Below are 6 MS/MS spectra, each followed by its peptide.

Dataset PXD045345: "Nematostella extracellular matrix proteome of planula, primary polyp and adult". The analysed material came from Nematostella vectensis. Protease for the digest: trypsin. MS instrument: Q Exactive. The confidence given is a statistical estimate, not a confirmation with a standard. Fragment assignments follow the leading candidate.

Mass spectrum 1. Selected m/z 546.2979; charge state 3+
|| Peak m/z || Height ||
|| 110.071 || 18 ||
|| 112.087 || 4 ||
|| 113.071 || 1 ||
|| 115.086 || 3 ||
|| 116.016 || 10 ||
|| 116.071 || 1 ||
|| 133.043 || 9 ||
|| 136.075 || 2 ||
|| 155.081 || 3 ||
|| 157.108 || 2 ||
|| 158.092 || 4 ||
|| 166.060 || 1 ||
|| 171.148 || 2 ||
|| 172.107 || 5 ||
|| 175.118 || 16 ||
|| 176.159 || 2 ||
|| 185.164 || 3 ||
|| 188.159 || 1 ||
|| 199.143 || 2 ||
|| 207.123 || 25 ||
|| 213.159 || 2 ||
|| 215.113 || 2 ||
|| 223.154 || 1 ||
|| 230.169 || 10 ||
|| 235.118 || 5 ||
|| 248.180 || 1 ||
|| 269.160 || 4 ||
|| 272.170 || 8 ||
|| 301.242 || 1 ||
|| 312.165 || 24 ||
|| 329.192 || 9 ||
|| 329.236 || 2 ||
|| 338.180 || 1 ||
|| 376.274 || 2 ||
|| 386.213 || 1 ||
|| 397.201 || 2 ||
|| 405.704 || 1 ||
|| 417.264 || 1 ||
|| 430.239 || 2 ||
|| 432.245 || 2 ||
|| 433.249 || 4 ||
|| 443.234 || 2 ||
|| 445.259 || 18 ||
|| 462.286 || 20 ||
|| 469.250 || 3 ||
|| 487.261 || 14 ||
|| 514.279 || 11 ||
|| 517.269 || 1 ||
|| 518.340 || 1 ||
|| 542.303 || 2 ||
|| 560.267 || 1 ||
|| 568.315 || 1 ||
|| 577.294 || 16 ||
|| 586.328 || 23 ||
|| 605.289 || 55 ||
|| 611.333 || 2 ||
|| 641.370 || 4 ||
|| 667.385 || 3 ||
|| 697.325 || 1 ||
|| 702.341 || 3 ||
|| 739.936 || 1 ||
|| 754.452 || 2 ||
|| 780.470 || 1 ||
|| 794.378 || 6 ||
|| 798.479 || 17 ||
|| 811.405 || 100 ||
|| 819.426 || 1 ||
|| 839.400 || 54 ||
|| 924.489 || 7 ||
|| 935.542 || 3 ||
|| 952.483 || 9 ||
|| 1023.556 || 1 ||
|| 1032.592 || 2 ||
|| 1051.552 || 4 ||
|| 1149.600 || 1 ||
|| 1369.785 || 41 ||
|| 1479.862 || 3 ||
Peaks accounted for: 175.118 y(1), 329.192 y(3), 430.239 y(4), 487.261 y(5), 586.328 y(6), 798.479 y(8), 935.542 y(9), 1032.592 y(10), 445.259 b(2), 605.289 b(3), 702.341 b(4), 839.400 b(5), 952.483 b(6), 1051.552 b(7), 157.108 y(1)-H2O, 158.092 y(1)-NH3, 215.113 y(2)-NH3, 312.165 y(3)-NH3, 469.250 y(5)-H2O, 568.315 y(6)-H2O, 667.385 y(7)-H2O, 780.470 y(8)-H2O, 517.269 b(7)-H2O++, 417.264 a(2), 577.294 a(3), 811.405 a(5), 924.489 a(6), 1023.556 a(7), 155.081 int(PG), 171.148 int(VV-CO), 185.164 int(IV-CO), 199.143 int(VV), 207.123 int(PH-CO), 213.159 int(IV), 235.118 int(PH), 110.071 imm. H, 112.087 imm. R-NH3, 133.043 imm. C(cam), 230.169 tag ion
Assignment: [+229.1629]-TNC[+57.0215]PHIVVGTPGR
Est. probability: 99%
Formula: C67[13C]4H118N21[15N]O20S
From protein: RNA helicase (NEMVEDRAFT_v1g236766, A7RYW1)

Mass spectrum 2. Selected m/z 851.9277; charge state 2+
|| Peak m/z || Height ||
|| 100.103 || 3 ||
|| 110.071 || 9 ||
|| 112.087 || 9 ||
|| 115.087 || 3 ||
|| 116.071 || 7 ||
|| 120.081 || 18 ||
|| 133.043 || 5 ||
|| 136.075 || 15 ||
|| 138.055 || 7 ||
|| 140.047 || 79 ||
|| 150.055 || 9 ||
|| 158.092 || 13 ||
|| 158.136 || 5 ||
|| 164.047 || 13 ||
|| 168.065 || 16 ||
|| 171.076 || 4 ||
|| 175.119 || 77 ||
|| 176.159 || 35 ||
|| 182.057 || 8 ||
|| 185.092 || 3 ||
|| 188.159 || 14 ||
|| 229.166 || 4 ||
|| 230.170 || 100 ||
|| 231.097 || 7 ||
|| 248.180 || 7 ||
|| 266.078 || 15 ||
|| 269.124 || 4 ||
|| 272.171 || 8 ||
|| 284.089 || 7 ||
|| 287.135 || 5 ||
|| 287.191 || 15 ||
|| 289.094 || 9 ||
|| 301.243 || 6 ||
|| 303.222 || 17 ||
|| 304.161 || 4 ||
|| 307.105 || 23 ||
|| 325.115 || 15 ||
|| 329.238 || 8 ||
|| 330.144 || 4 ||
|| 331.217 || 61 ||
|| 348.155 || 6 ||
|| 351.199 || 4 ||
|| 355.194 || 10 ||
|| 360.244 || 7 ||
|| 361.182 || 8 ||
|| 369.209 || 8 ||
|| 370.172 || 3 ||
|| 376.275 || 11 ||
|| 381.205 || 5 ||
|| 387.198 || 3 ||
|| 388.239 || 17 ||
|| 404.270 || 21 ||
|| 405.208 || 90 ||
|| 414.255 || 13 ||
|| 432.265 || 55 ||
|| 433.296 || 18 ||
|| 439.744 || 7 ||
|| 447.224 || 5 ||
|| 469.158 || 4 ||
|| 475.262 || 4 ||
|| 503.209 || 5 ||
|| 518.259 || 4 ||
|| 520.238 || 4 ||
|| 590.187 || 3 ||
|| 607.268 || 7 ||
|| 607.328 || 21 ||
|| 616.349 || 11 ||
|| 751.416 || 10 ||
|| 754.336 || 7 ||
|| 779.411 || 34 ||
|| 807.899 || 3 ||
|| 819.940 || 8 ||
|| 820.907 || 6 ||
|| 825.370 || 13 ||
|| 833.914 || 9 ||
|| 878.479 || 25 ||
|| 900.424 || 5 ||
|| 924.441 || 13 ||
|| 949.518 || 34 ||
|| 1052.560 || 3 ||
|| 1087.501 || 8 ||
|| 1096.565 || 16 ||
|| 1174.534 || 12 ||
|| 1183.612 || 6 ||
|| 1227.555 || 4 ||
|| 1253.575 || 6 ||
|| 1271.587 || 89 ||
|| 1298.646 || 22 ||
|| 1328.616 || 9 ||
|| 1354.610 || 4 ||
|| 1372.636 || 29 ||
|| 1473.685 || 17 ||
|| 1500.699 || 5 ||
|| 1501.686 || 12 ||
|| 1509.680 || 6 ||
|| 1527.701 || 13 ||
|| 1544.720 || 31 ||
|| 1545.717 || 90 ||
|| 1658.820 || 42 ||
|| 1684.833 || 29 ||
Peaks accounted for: 175.119 y(1), 304.161 y(2), 405.208 y(3), 520.238 y(4), 607.268 y(5), 754.336 y(6), 825.370 y(7), 924.441 y(8), 1087.501 y(9), 1174.534 y(10), 1271.587 y(11), 1372.636 y(12), 331.217 b(1), 432.265 b(2), 616.349 b(4), 779.411 b(5), 878.479 b(6), 949.518 b(7), 1183.612 b(9), 1298.646 b(10), 158.092 y(1)-NH3, 287.135 y(2)-NH3, 387.198 y(3)-H2O, 503.209 y(4)-NH3, 1253.575 y(11)-H2O, 414.255 b(2)-H2O, 303.222 a(1), 404.270 a(2), 751.416 a(5), 185.092 int(PS), 231.097 int(TE), 330.144 int(PSY-H2O), 348.155 int(PSY), 447.224 int(PSYV), 518.259 int(PSYVA), 112.087 imm. R-NH3, 120.081 imm. F, 136.075 imm. Y, 230.170 tag ion
Assignment: [+229.1629]-TTPSYVAFSDTER
Est. probability: 99%
Formula: C72[13C]4H116N17[15N]O26
From protein: Uncharacterized protein (NEMVEDRAFT_v1g189485, A7SG65)

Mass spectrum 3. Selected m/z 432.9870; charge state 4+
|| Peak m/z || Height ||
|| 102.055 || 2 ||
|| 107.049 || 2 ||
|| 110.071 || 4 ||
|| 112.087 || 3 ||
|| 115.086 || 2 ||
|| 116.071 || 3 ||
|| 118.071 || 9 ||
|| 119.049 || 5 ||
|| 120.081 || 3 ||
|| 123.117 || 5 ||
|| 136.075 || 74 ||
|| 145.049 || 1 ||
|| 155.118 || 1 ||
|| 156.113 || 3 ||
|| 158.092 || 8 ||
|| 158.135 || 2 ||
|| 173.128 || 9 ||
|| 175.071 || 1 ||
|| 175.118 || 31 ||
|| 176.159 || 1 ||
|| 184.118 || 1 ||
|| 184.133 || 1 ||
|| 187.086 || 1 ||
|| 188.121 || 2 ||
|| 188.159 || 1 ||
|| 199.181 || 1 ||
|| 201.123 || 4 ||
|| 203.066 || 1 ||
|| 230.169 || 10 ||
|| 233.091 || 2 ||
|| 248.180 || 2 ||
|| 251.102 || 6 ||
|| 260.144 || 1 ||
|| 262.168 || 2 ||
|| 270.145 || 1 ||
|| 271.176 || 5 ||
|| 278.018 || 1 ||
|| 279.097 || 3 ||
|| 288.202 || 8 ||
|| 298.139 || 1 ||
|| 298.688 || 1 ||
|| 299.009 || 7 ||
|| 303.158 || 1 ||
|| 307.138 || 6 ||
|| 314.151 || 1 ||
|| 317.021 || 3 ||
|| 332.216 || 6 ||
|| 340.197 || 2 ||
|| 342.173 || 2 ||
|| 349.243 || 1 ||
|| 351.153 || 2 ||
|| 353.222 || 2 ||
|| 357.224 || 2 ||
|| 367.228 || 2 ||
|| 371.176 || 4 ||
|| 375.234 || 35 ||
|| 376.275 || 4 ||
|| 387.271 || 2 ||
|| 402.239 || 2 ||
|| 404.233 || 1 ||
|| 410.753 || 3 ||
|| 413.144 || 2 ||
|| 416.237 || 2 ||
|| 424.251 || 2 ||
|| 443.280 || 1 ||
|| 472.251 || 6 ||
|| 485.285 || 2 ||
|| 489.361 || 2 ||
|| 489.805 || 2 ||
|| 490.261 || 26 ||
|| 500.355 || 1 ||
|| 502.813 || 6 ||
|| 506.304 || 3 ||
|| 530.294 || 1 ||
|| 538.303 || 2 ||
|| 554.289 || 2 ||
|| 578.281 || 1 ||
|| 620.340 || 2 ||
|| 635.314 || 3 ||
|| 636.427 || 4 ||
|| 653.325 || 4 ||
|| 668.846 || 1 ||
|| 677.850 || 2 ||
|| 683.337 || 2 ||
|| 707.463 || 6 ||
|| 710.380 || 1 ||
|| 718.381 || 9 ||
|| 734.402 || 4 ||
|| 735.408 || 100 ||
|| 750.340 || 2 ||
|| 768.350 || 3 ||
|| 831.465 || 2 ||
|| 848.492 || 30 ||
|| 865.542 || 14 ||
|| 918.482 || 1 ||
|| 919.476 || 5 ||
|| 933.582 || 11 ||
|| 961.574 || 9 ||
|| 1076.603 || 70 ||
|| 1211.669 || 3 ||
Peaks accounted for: 175.118 y(1), 288.202 y(2), 375.234 y(3), 188.121 y(3)++, 490.261 y(4), 653.325 y(5), 768.350 y(6), 367.228 b(1), 184.118 b(1)++, 262.168 b(2)++, 735.408 b(4), 848.492 b(5), 961.574 b(6), 1076.603 b(7), 620.340 b(8)++, 677.850 b(9)++, 158.092 y(1)-NH3, 271.176 y(2)-NH3, 357.224 y(3)-H2O, 472.251 y(4)-H2O, 635.314 y(5)-H2O, 750.340 y(6)-H2O, 506.304 b(2)-NH3, 718.381 b(4)-NH3, 831.465 b(5)-NH3, 416.237 b(5)-NH3++, 530.294 b(7)-NH3++, 668.846 b(9)-H2O++, 933.582 a(6), 173.128 int(SL-CO), 175.071 int(DS-CO), 201.123 int(SL), 203.066 int(DS), 251.102 int(DY-CO), 279.097 int(DY), 110.071 imm. H, 112.087 imm. R-NH3, 136.075 imm. Y, 230.169 tag ion
Assignment: [+229.1629]-HRPDLIDYDSLR
Est. probability: 99%
Formula: C73[13C]4H122N21[15N]O23
From protein: Alpha actinin (NEMVEDRAFT_v1g206855, A7S4X0)

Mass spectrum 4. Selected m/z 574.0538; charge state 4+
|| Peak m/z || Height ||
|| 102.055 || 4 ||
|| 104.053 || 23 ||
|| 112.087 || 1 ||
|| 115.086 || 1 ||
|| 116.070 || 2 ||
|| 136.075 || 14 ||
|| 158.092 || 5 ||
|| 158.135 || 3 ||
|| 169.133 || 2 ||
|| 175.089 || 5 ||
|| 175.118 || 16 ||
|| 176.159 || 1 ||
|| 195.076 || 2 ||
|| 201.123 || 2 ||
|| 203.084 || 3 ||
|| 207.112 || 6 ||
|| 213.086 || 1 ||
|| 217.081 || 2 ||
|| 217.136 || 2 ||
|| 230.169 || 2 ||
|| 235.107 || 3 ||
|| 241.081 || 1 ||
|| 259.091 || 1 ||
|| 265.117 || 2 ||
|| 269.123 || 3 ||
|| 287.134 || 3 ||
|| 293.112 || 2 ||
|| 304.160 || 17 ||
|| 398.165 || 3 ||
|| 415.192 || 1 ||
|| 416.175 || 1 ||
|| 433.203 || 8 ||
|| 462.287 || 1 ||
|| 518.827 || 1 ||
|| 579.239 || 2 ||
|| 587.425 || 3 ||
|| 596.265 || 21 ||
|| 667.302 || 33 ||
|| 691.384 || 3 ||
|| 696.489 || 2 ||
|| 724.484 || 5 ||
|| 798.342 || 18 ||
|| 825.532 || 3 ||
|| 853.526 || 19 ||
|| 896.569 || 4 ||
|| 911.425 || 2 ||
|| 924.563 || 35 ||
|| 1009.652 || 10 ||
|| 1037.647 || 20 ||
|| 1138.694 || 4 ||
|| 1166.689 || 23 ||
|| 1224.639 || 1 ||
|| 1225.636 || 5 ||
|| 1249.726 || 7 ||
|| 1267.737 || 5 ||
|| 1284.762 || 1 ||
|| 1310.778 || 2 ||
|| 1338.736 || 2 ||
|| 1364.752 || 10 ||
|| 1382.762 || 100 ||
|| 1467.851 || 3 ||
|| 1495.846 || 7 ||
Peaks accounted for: 175.118 y(1), 304.160 y(2), 433.203 y(3), 596.265 y(4), 667.302 y(5), 798.342 y(6), 911.425 y(7), 587.425 b(1), 724.484 b(2), 853.526 b(3), 924.563 b(4), 1037.647 b(5), 1166.689 b(6), 1267.737 b(7), 1382.762 b(8), 1495.846 b(9), 158.092 y(1)-NH3, 287.134 y(2)-NH3, 415.192 y(3)-H2O, 416.175 y(3)-NH3, 579.239 y(4)-NH3, 1249.726 b(7)-H2O, 1364.752 b(8)-H2O, 696.489 a(2), 825.532 a(3), 896.569 a(4), 1009.652 a(5), 1138.694 a(6), 1467.851 a(9), 175.089 int(MA-CO), 203.084 int(MA), 207.112 int(AY-CO), 217.081 int(TD), 235.107 int(AY), 241.081 int(EE-H2O), 259.091 int(EE), 265.117 int(YE-CO), 293.112 int(YE), 102.055 imm. E, 104.053 imm. M, 112.087 imm. R-NH3, 136.075 imm. Y, 230.169 tag ion
Assignment: [+229.1629]-K[+229.1629]HEAIETDIMAYEER
Est. probability: 99%
Formula: C94[13C]8H163N23[15N]2O32S
From protein: Spectrin beta chain (NEMVEDRAFT_v1g165235, A7S1C0)

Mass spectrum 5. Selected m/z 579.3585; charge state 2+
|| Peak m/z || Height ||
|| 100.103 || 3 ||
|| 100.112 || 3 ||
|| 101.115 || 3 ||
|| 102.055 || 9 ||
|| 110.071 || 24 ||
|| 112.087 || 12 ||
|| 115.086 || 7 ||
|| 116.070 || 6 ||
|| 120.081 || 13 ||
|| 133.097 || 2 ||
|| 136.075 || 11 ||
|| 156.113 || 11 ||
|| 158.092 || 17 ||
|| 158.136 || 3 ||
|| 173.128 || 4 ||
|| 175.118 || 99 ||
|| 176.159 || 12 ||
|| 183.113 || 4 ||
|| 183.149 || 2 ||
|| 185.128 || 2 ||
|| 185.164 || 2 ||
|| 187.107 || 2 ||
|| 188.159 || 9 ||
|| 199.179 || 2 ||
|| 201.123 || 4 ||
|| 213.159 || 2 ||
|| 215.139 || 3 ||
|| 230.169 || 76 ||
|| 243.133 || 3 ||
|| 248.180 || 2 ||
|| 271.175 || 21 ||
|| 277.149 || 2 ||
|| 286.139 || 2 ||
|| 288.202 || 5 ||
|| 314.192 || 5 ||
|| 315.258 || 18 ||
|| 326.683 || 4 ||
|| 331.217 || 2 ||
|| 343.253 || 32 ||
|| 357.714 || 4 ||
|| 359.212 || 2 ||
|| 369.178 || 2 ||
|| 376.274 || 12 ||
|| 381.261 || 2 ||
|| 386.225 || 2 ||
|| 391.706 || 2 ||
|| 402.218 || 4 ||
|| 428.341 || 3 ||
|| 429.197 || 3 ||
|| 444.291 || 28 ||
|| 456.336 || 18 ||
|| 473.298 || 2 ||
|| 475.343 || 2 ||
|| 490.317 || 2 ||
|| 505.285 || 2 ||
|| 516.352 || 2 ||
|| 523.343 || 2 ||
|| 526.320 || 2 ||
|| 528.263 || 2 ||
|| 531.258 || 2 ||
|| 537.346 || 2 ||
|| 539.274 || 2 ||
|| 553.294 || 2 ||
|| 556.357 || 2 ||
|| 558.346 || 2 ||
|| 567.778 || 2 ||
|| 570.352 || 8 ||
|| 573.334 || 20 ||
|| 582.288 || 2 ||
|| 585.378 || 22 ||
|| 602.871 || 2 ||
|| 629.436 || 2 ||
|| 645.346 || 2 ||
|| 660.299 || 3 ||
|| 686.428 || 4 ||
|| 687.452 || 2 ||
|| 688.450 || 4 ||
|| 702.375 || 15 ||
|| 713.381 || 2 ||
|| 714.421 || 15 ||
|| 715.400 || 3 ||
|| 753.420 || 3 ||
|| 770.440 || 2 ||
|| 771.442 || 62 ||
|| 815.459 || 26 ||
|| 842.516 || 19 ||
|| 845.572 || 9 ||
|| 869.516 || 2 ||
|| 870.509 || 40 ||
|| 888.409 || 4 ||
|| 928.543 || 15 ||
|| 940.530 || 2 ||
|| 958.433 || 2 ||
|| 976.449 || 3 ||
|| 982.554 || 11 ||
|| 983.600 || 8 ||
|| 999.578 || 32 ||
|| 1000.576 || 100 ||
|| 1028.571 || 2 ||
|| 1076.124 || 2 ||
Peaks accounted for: 175.118 y(1), 288.202 y(2), 444.291 y(4), 573.334 y(5), 702.375 y(6), 815.459 y(7), 343.253 b(1), 456.336 b(2), 585.378 b(3), 714.421 b(4), 771.442 b(5), 870.509 b(6), 983.600 b(7), 158.092 y(1)-NH3, 271.175 y(2)-NH3, 315.258 a(1), 428.341 a(2), 686.428 a(4), 842.516 a(6), 570.352 precursor-H2O++, 185.164 int(VL-CO), 213.159 int(VL), 215.139 int(IE-CO), 243.133 int(IE), 286.139 int(EGV), 429.197 int(IEEG), 102.055 imm. E, 112.087 imm. R-NH3, 230.169 tag ion
Assignment: [+229.1629]-LIEEGVLR
Est. probability: 99%
Formula: C49[13C]4H93N12[15N]O15
From protein: Pyridoxal-dependent decarboxylase domain-containing protein 1 (NEMVEDRAFT_v1g222446, A7T539)

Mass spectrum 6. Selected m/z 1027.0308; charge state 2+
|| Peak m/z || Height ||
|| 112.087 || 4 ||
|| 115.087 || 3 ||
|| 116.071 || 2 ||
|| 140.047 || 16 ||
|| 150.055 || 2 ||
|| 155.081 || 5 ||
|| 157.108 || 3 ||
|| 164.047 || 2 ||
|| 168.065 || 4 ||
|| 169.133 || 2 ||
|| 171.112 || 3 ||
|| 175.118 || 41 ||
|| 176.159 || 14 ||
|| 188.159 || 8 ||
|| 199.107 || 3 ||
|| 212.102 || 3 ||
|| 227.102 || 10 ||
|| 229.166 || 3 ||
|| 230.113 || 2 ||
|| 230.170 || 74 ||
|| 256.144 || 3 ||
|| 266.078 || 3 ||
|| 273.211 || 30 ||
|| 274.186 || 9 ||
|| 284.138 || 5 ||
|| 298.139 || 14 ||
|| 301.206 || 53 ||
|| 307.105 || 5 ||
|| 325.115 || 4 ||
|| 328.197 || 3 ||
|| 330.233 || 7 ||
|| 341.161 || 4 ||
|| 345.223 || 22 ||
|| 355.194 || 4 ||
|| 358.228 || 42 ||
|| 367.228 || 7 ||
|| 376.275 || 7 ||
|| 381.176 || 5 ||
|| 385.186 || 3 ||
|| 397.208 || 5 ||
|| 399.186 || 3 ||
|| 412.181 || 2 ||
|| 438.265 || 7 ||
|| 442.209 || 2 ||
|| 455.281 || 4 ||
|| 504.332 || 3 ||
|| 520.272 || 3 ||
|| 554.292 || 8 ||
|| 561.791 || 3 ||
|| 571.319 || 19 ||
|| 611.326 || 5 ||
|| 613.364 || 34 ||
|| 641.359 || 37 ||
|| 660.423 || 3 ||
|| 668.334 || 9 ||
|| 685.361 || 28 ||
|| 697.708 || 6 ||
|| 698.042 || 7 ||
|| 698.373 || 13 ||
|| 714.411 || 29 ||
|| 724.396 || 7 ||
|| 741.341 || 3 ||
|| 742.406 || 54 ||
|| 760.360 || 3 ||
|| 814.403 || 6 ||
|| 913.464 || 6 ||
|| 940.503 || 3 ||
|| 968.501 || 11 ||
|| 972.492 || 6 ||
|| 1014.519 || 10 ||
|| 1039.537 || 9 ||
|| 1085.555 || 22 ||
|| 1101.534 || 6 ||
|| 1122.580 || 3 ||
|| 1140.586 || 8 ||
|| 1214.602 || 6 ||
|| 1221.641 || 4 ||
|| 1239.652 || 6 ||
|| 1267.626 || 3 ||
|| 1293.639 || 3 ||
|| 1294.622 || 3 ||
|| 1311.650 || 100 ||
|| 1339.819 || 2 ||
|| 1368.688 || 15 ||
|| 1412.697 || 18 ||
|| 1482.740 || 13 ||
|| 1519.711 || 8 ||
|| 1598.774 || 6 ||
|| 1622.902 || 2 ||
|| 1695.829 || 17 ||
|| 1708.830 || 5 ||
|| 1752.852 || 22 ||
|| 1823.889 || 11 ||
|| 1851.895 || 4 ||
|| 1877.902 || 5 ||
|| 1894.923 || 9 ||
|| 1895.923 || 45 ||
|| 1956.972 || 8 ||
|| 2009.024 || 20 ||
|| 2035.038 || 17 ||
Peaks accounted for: 175.118 y(1), 274.186 y(2), 345.223 y(3), 571.319 y(5), 685.361 y(6), 814.403 y(7), 913.464 y(8), 1014.519 y(9), 1085.555 y(10), 1214.602 y(11), 1311.650 y(12), 1412.697 y(13), 1598.774 y(14), 1695.829 y(15), 1752.852 y(16), 301.206 b(1), 358.228 b(2), 455.281 b(3), 641.359 b(4), 742.406 b(5), 968.501 b(7), 1039.537 b(8), 1140.586 b(9), 1239.652 b(10), 1368.688 b(11), 1482.740 b(12), 1708.830 b(14), 157.108 y(1)-H2O, 328.197 y(3)-NH3, 554.292 y(5)-NH3, 668.334 y(6)-NH3, 1293.639 y(12)-H2O, 1294.622 y(12)-NH3, 724.396 b(5)-H2O, 1122.580 b(9)-H2O, 1221.641 b(10)-H2O, 273.211 a(1), 330.233 a(2), 613.364 a(4), 714.411 a(5), 940.503 a(7), 155.081 int(GP), 171.112 int(AV), 199.107 int(TP), 212.102 int(NP), 227.102 int(PE), 256.144 int(PW-CO), 284.138 int(PW), 298.139 int(PEA), 341.161 int(GPW), 385.186 int(PWT), 397.208 int(PEAV), 399.186 int(TPEA), 412.181 int(NPEA), 442.209 int(GPWT), 112.087 imm. R-NH3, 230.170 tag ion
Assignment: [+229.1629]-AGPWTPEATVENPEAVR
Est. probability: 99%
Formula: C88[13C]4H142N23[15N]O29
From protein: Hcy-binding domain-containing protein (NEMVEDRAFT_v1g236455, A7RLS1)